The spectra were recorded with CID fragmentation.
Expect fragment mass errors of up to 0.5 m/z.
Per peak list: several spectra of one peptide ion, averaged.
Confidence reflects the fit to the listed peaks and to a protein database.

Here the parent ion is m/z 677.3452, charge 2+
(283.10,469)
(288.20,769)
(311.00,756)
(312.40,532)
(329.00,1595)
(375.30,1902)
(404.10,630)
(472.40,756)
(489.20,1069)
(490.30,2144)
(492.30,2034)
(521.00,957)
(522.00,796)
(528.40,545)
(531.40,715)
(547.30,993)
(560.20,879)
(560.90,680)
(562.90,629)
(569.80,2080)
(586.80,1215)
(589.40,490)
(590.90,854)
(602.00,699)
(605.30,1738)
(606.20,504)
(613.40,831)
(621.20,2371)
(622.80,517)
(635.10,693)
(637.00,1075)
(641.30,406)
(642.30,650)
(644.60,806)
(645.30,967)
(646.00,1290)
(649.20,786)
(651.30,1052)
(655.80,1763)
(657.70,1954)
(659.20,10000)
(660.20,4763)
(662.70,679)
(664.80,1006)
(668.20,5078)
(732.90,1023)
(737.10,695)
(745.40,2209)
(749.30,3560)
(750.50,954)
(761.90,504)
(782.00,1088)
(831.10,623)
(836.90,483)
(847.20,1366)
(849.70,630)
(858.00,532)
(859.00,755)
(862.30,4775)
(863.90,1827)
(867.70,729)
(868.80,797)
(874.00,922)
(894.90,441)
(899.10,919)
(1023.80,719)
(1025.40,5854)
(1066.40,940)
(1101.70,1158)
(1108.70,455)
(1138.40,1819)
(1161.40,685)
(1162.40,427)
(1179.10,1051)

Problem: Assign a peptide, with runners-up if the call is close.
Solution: NTLYLQMDSLR (very strong, 99%)

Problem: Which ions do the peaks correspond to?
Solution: y(2) at 288.20, b(3) at 329.00, y(3) or y(6)²⁺ at 375.30, y(4) at 490.30, b(4) at 492.30, y(9)²⁺ at 569.80, b(5) at 605.30, b(5) isotope at 606.20, y(5) at 621.20, parent-H2O²⁺ at 668.20, y(6) at 749.30, b(7)-NH3 at 847.20, y(7) at 862.30, y(8) at 1025.40, b(9) at 1066.40, y(9) at 1138.40, b(10)-H2O at 1161.40